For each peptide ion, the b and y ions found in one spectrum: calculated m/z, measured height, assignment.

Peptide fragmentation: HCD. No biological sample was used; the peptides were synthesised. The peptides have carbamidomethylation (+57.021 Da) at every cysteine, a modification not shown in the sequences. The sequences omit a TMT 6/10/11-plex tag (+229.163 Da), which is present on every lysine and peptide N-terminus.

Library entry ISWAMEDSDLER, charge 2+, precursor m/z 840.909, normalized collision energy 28
175.119 48 y1
304.162 4 y2
343.254 73 b1
417.246 91 y3
430.286 33 b2
616.366 18 b3
619.305 100 y5
687.403 31 b4
734.332 18 y6
818.443 28 b5
863.374 8 y7
947.486 19 b6
994.415 16 y8
1062.513 70 b7
1065.452 18 y9
1149.545 4 b8
1251.531 16 y10
1264.572 56 b9
1338.563 62 y11
1377.656 9 b10
1506.698 18 b11

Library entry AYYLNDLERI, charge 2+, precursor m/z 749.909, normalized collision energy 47
132.102 3 y1
288.203 31 y2
301.207 100 b1
417.246 86 y3
464.271 88 b2
530.330 31 y4
627.334 72 b3
645.357 3 y5
740.418 19 b4
759.400 7 y6
854.461 7 b5
872.484 3 y7
969.488 23 b6
1035.547 2 y8
1198.610 1 y9

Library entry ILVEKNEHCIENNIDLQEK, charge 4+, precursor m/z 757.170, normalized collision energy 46
343.254 23 b1
376.276 45 y1
456.338 23 b2
474.622 18 b8+++
505.318 36 y2
521.357 21 b5++
527.966 11 b9+++
555.407 12 b3
565.660 2 b10+++
578.379 37 b6++
608.674 2 b11+++
633.377 21 y3
642.900 100 b7++
646.689 3 b12+++
684.449 7 b4
711.429 29 b8++
746.461 16 y4
791.445 6 b9++
861.488 13 y5
974.572 2 y6
1284.793 2 b7

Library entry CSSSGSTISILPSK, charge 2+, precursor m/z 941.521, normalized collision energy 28
376.276 17 y1
390.201 11 b1
463.308 3 y2
477.233 7 b2
560.361 100 y3
564.265 6 b3
651.297 6 b4
673.445 30 y4
708.318 4 b5
786.529 4 y5
795.350 8 b6
873.561 18 y6
896.398 9 b7
986.645 4 y7
1009.482 12 b8
1087.692 3 y8
1096.514 13 b9
1209.598 13 b10
1231.746 2 y10
1322.682 21 b11
1405.810 2 y12
1492.842 1 y13

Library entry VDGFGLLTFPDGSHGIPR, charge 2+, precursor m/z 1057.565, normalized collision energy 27
175.119 6 y1
272.172 26 y2
329.239 26 b1
442.277 6 y4
444.266 82 b2
501.287 9 b3
648.355 16 b4
705.377 10 b5
723.390 100 y7
818.461 22 b6
865.441 7 b15++
921.983 5 b16++
931.545 22 b7
935.469 28 y9
1032.593 15 b8
1082.538 11 y10
1179.661 13 b9
1183.585 13 y11
1296.670 9 y12
1391.741 28 b11
1466.775 7 y14
1670.865 7 y16

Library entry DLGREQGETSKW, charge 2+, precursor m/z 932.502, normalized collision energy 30
345.197 6 b1
458.281 1 b2
562.355 2 y2
649.387 2 y3
671.404 2 b4
703.865 1 y10++
750.435 6 y4
760.407 100 y11++
800.446 2 b5
830.457 16 b11++
928.505 1 b6
936.499 2 y6
1064.557 2 y7
1114.569 3 b8
1193.600 2 y8
1519.807 2 y11

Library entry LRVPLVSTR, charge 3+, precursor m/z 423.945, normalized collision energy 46
175.119 100 y1
250.181 75 b2++
276.167 12 y2
299.716 7 b3++
343.254 53 b1
348.242 24 b4++
363.199 31 y3
404.784 11 b5++
462.267 41 y4
499.355 4 b2
575.351 25 y5
672.404 39 y6
771.472 7 y7
808.561 5 b5

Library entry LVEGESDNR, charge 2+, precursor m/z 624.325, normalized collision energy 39
175.119 34 y1
289.162 100 y2
343.254 29 b1
404.189 2 y3
442.323 18 b2
491.221 10 y4
571.365 17 b3
628.387 8 b4
677.285 13 y6
757.429 12 b5
806.328 7 y7
844.461 5 b6
905.396 12 y8
959.488 28 b7
1073.531 5 b8

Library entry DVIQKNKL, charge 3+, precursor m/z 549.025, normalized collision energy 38
345.197 100 b1
444.266 62 b2
480.834 28 y4++
489.360 21 y2
521.837 32 b5++
544.863 62 y5++
557.350 53 b3
578.858 24 b6++
601.405 65 y6++
603.403 39 y3
650.939 82 y7++
685.408 23 b4
960.661 7 y4
1088.719 5 y5

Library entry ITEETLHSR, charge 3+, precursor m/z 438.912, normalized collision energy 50
175.119 93 y1
200.109 27 y3++
262.151 79 y2
343.254 100 b1
399.210 57 y3
444.302 71 b2
512.294 16 y4
573.345 63 b3
613.342 5 y5
702.387 20 b4

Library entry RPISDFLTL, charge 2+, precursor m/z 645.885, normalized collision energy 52
132.102 13 y1
233.150 9 y2
342.224 8 b4++
386.271 28 b1
399.737 100 b5++
473.271 1 b6++
483.324 5 b2
596.408 2 b3
683.440 4 b4
798.467 32 b5
945.536 1 b6

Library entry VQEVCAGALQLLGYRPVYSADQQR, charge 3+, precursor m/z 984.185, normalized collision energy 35
175.119 48 y1
303.178 4 y2
329.239 88 b1
431.236 100 y3
457.297 20 b2
586.340 40 b3
685.408 32 b4
704.332 4 y6
845.439 16 b5
867.396 12 y7
916.476 16 b6
944.519 12 b15++
973.497 24 b7
1018.040 12 y18++
1044.535 36 b8
1053.558 12 y19++
1063.517 52 y9
1133.573 16 y20++
1157.619 20 b9
1167.628 8 b19++
1183.108 32 y21++
1247.629 20 y22++
1260.660 68 b21++
1285.677 12 b10
1311.658 52 y23++
1324.689 4 b22++
1388.718 20 b23++